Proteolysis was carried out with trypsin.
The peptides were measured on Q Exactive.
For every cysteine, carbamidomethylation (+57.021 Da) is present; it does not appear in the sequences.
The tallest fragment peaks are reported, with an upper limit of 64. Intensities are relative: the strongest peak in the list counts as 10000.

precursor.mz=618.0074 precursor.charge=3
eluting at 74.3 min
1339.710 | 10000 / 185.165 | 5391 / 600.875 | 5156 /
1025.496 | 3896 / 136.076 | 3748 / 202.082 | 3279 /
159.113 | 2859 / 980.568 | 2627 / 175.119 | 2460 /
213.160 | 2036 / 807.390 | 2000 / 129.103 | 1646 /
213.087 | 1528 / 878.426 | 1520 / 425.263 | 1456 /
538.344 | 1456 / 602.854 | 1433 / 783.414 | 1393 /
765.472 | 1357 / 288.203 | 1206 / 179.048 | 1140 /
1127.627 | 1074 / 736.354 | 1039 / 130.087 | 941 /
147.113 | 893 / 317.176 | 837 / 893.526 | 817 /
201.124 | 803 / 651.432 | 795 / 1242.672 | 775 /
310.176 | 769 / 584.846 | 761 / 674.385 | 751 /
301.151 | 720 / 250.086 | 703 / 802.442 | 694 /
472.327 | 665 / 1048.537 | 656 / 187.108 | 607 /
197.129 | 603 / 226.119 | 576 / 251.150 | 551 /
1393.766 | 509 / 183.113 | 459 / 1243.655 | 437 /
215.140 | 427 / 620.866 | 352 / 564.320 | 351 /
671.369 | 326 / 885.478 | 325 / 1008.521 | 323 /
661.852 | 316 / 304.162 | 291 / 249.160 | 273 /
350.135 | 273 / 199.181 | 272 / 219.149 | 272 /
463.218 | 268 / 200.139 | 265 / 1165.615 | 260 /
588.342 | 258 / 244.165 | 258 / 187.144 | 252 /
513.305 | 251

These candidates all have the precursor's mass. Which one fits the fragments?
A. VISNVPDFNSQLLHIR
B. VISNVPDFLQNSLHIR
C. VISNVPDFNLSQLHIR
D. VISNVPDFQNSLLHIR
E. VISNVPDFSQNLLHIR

Answer: E, VISNVPDFSQNLLHIR.

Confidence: 99%
Assignments: y(1) at 175.119, int IS-H2O at 183.113, a(2) at 185.165, int VP at 197.129, int IS at 201.124, int SN at 202.082, int PD at 213.087, b(2) at 213.160, int LH at 251.150, y(2) at 288.203, int SNV at 301.151, int DFS at 350.135, y(3) at 425.263, b(5) at 513.305, y(4) at 538.344, y(9)^2+ at 564.320, y(5) at 651.432, y(11)-NH3^2+ at 661.852, y(6) at 765.472, y(7) at 893.526, y(8) at 980.568, y(9) at 1127.627, y(10) at 1242.672, y(11) at 1339.710